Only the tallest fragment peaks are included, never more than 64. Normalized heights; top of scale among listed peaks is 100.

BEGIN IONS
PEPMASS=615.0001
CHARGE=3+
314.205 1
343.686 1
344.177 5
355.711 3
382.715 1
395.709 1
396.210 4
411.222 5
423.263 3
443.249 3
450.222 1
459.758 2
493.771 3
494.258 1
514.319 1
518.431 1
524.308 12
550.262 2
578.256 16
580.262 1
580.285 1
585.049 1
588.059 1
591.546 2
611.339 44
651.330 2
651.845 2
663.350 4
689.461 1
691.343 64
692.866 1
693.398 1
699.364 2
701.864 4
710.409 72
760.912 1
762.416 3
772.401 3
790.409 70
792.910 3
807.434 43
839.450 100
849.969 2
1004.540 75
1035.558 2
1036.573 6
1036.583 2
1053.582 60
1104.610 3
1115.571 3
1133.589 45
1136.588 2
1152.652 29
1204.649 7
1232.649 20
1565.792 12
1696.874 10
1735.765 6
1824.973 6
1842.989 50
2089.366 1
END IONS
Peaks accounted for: y3+ (423.26), y4+ (524.31), y5+ (611.34), y6+ (710.41), y6++ (355.71), y7+ (839.45), y8+ (1053.58), y9+ (1152.65), y12++ (762.42), b4+ (578.26), b5+ (691.34), b6+ (790.41), b6++ (395.71), b7+ (1004.54), b8+ (1133.59), b9+ (1232.65), b13+ (1696.87), y7-H2O++ (411.22), b6-H2O+ (772.40), b7-H2O++ (493.77), b7-NH3++ (494.26), b8-H2O+ (1115.57), b11-H2O++ (701.86), b12-H2O+ (1565.79), a4+ (550.26), a5+ (663.35), parent+ (1842.99), internal VK(+86.04)E (443.25)
Plausible peptides:
- RYEEIVK(+86.04)EVSTYIK (fairly confident)
PTMs: hydroxyisobutyrylation on K7
Calculated mass: 1841.9775 Da
Share of listed intensity explained: 86%
Source protein: Elongation factor 1-alpha 1 (Eef1a1, P10126)
Position in protein: 166-179
Organism: Mus musculus

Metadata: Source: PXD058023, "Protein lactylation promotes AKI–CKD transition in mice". The biological source of the sample is Mus musculus. Sample conditions: material: kidney. The digesting enzyme was trypsin. Measured on timsTOF Pro. Note that fragments of known charge are reported as if singly charged.